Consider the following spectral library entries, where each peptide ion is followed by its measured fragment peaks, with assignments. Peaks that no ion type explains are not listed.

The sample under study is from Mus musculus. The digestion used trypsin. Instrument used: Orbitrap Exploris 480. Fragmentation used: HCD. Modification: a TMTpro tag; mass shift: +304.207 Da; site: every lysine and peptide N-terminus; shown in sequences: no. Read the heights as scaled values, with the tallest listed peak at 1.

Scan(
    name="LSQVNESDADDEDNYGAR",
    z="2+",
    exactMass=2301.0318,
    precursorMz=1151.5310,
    ms2={158.093: (0.08, "y1-NH3"), 175.120: (0.28, "y1"), 286.153: (0.06, "y3-NH3"), 303.180: (0.05, "y3"), 305.216: (0.29, "whole tag"), 390.305: (0.29, "a1"), 418.301: (0.50, "b1"), 466.243: (0.08, "y4"), 477.337: (0.05, "a2"), 505.334: (0.31, "b2"), 563.259: (0.16, "y5-NH3"), 580.287: (1.00, "y5"), 605.397: (0.07, "a3"), 615.384: (0.07, "b3-H2O"), 633.393: (0.42, "b3"), 695.315: (0.17, "y6"), 704.467: (0.08, "a4"), 732.463: (0.27, "b4"), 824.358: (0.53, "y7"), 846.507: (0.10, "b5"), 939.386: (0.51, "y8"), 975.551: (0.15, "b6"), 1054.417: (0.05, "y9"), 1055.416: (0.07, "y9 13C"), 1062.584: (0.05, "b7"), 1125.451: (0.49, "y10"), 1126.453: (0.60, "y10 13C"), 1160.589: (0.05, "b8-NH3"), 1177.613: (0.07, "b8"), 1178.611: (0.10, "b8 13C"), 1327.511: (0.17, "y12"), 1328.516: (0.26, "y12 13C"), 1456.556: (0.07, "y13"), 1457.557: (0.08, "y13 13C"), 1553.578: (0.05, "y14-NH3"), 1570.598: (0.09, "y14"), 1669.672: (0.06, "y15"), 1884.752: (0.05, "y17")}
)
Probability correct: 0.99